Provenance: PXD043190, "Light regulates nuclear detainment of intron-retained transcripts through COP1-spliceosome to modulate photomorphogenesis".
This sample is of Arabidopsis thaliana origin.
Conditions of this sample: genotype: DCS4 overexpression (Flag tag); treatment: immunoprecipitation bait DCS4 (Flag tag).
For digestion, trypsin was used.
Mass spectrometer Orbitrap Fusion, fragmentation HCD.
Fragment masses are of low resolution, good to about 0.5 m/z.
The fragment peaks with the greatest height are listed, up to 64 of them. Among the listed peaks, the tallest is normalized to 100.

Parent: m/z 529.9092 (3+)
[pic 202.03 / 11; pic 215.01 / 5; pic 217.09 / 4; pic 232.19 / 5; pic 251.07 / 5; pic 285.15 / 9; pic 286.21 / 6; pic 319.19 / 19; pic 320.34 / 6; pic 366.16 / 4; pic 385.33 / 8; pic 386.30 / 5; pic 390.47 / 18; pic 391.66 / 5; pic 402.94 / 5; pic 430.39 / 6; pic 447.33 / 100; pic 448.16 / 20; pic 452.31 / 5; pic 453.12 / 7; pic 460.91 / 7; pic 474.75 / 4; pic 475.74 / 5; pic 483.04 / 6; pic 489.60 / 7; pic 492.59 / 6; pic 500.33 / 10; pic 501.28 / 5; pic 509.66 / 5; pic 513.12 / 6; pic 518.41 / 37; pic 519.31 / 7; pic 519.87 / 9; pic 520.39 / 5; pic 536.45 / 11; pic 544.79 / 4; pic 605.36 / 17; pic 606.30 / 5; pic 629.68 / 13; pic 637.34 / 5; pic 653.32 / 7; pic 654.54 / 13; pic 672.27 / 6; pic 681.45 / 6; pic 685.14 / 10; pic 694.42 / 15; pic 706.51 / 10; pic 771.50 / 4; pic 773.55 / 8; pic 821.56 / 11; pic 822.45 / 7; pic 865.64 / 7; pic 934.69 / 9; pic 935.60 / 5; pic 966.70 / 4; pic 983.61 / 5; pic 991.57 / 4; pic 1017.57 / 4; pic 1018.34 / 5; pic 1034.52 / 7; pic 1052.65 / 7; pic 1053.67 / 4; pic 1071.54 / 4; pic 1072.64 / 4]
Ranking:
  SNEWHLDTSAGASGR, firm, 99%
Modifications: none
Monoisotopic mass: 1586.7073 Da
Precursor mass error: -1.0 ppm
Backbone bonds with an ion: 12 of 14
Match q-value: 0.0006
Precursor neutral mass: 1586.706 Da
Order not fixed by the main ion series: S1-N2, G14-R15
Interpreted peaks: 202.03 (b2), 232.19 (y2), 319.19 (y3), 390.47 (y4), 391.66 (y4 M+1), 430.39 (y5-NH3), 447.33 (y5), 448.16 (y5 M+1), 492.59 (b8^2), 500.33 (b4-NH3 or y6-H2O), 518.41 (y6), 519.31 (y6 M+1), 605.36 (y7), 606.30 (y7 M+1), 629.68 (y12^2), 637.34 (b5-NH3), 654.54 (b5), 685.14 (y13-H2O^2), 706.51 (y8), 821.56 (y9), 822.45 (y9 M+1), 934.69 (y10), 935.60 (y10 M+1), 983.61 (b8), 1071.54 (y11)